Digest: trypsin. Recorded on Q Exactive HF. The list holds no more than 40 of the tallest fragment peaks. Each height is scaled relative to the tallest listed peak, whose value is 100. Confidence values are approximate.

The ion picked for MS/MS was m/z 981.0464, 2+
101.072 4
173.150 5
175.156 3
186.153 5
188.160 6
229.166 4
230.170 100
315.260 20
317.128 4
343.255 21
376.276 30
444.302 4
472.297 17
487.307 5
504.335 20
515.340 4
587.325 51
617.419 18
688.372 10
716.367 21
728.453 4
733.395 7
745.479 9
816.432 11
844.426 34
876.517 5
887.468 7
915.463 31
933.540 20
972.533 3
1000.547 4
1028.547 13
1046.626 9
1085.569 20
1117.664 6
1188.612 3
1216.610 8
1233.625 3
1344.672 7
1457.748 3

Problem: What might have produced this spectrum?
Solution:
1. [TMT6plex]-IEDEQALGMQLQK[TMT6plex]	99%

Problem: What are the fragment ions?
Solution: 230.170 is cleaved tag | 587.325 is b3 | 844.426 is b5 | 915.463 is b6 | 376.276 is y1 | 343.255 is b1 | 716.367 is b4 | 1085.569 is b8 | 933.540 is y6 | 315.260 is a1 | 504.335 is y2 | 617.419 is y3 | 472.297 is b2 | 1028.547 is b7 | 816.432 is a5 | 688.372 is a4 | 1046.626 is y7 | 745.479 is y4 | 1216.610 is b9 | 887.468 is a6 | 1344.672 is b10 | 1117.664 is y8 | 487.307 is y2-NH3 | 876.517 is y5 | 101.072 is imm(Q) | 728.453 is y4-NH3 | 444.302 is a2 | 317.128 is internal GMQ | 1000.547 is a7 | 1457.748 is b11 | 1188.612 is a9 | 972.533 is precursor-NH3 2+

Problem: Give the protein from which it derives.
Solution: Myosin-4 (Myh4, Q5SX39), residues 1098 to 1110; the same sequence is also encoded elsewhere (other genes: 1).

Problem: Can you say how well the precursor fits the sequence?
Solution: m/z calculated: 981.0425. Resulting error: +3.9 ppm.

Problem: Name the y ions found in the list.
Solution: y1, y2, y3, y4, y5, y6, y7 and y8.